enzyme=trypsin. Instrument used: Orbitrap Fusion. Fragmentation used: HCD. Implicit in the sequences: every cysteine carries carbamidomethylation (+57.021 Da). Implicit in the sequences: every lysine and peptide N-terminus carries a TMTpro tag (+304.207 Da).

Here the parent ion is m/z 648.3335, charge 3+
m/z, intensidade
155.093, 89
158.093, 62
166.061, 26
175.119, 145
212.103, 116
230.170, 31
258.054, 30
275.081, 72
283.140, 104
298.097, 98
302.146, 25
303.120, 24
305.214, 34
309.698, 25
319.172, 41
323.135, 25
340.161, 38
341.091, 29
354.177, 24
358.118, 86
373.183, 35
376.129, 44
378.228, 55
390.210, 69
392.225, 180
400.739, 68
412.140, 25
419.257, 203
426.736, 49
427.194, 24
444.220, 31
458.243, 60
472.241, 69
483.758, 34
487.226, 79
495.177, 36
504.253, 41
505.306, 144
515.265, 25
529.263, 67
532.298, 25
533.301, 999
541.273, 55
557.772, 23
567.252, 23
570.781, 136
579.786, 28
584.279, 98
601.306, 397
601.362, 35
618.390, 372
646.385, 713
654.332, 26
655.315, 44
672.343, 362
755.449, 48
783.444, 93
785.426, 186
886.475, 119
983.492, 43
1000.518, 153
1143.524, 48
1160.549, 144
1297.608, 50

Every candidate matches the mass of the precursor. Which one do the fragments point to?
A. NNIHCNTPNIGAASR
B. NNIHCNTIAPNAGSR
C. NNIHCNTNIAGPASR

B

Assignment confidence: very strong, 99%
Fragment matches: 158.093 (y1-NH3); 175.119 (y1); 212.103 (PN internal); 275.081 (CN internal); 283.140 (APN internal); 298.097 (HC internal); 302.146 (y3-NH3); 305.214 (cleaved tag); 319.172 (y3); 340.161 (PNAG internal); 354.177 (APNA internal); 358.118 (CNT-H2O internal); 373.183 (y4-NH3); 376.129 (CNT internal); 390.210 (y4); 392.225 (b4²⁺); 412.140 (HCN internal); 419.257 (b1); 427.194 (PNAGS internal); 472.241 (b5²⁺); 487.226 (y5-NH3); 504.253 (y5); 505.306 (a2); 529.263 (b6²⁺); 533.301 (b2); 570.781 (b7-H2O²⁺); 579.786 (b7²⁺); 584.279 (y6-NH3); 601.306 (y6); 618.390 (a3); 646.385 (b3); 654.332 (y7-H2O); 655.315 (y7-NH3); 672.343 (y7); 755.449 (a4); 783.444 (b4); 785.426 (y8); 886.475 (y9); 983.492 (y10-NH3); 1000.518 (y10); 1143.524 (y11-NH3); 1160.549 (y11); 1297.608 (y12)